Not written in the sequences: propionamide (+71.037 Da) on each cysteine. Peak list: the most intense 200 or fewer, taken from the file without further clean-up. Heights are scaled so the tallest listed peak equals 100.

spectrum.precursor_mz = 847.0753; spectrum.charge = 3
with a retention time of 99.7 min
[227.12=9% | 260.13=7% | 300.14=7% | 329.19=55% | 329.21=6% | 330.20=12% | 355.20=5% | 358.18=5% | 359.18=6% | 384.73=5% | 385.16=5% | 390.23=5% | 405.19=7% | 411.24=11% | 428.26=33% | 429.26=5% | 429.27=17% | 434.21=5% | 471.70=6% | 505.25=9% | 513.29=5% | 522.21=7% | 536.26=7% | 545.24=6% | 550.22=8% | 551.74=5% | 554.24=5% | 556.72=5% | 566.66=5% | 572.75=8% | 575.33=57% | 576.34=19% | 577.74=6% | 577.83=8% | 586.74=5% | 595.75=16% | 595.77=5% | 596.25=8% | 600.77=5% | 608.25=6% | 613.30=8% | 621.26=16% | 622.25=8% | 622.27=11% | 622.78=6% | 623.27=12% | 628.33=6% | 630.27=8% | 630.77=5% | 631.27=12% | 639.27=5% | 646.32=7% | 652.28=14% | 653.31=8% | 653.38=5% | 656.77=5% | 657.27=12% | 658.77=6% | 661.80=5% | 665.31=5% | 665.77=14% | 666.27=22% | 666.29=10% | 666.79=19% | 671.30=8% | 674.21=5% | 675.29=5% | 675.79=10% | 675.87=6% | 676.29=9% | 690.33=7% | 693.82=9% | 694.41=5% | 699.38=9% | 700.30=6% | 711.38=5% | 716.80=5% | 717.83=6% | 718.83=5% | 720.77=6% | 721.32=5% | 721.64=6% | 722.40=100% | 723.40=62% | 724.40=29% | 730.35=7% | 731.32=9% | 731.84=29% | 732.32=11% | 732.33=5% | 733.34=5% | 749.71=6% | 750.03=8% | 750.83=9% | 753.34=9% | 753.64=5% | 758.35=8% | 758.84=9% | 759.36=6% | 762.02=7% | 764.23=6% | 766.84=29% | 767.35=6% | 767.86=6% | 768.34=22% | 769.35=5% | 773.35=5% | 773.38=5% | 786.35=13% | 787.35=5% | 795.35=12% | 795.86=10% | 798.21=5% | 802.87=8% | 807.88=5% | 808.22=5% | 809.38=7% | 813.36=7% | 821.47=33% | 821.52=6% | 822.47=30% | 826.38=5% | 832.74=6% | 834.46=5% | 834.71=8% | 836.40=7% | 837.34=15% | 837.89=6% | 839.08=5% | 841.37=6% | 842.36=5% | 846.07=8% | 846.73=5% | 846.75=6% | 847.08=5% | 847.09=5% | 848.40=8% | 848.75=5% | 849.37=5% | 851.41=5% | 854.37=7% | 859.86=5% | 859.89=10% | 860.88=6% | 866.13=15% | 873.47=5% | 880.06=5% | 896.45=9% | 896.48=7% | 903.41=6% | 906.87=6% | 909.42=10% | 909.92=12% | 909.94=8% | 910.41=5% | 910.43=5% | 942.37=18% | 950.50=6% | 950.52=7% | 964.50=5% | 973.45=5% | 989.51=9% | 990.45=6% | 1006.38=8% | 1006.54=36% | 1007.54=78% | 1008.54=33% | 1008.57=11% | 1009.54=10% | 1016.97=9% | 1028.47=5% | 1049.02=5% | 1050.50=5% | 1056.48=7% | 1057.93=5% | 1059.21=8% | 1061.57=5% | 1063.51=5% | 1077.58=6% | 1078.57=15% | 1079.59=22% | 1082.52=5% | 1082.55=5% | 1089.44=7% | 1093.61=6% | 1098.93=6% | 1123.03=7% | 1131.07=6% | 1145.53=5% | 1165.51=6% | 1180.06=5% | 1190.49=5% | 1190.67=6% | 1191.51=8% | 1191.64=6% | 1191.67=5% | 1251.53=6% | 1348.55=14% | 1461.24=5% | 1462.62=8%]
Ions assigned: [(722.40, "y6"), (1007.54, "y9"), (723.40, "y6 iso1"), (575.33, "y5"), (329.19, "y3"), (428.26, "y4"), (821.47, "y7"), (1008.54, "y9 iso1"), (822.47, "y7 iso1"), (724.40, "y6 iso2"), (766.84, "b13^2"), (666.27, "b11-NH3^2"), (768.34, "b6"), (576.34, "y5 iso1"), (942.37, "b7"), (429.27, "y4 iso1"), (595.75, "b9^2"), (621.26, "b5"), (1078.57, "y10"), (665.77, "b11-H2O^2"), (1348.55, "b11"), (786.35, "b14-H2O^2"), (330.20, "y3 iso1"), (795.35, "b14^2"), (411.24, "y7^2"), (622.27, "b5 iso1"), (859.89, "b15^2"), (795.86, "b14^2 iso1"), (909.42, "b16^2"), (1009.54, "y9 iso2"), (731.32, "b12^2"), (550.22, "b4"), (596.25, "b9^2 iso1"), (758.35, "b13-NH3^2"), (630.27, "b10-H2O^2"), (950.52, "y8"), (1056.48, "b18^2"), (1089.44, "b8"), (767.35, "b13^2 iso1"), (1191.64, "y11"), (471.70, "b7^2"), (545.24, "b8^2"), (1145.53, "b20-H2O^2"), (586.74, "b9-H2O^2"), (847.08, "prec^3"), (639.27, "b10^2"), (630.77, "b10-H2O^2 iso1"), (1190.49, "b9")]
Candidate sequences:
1) DRYDAFCFTSALAGQ[Deamidated]VFFVPGR	fairly high, 90%
2) DRYDAFCFTSALAGQVFFVPGR via the M+1 peak	very low, 5%
The extra dalton could be deamidation or an isotope peak.
Molecular formula: C117H167N29O33S
Error: +1.5 ppm
Explained intensity: 46%
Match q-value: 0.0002
Source protein: Hyaluronan and proteoglycan link protein 2 (HAPLN2, Q9GZV7)
Taxon: Homo sapiens
Observed mass: 2538.204 Da
Order not shown by the fragments: D1-D4, P20-R22

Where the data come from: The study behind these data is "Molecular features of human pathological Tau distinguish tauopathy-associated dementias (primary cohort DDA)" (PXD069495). This one is from Homo sapiens. Experimental condition: material: cerebral cortex; clinical group: Alzheimer disease; extract: sarkosyl-insoluble fraction. The peptides result from digestion with trypsin. Instrument for these spectra: timsTOF Pro.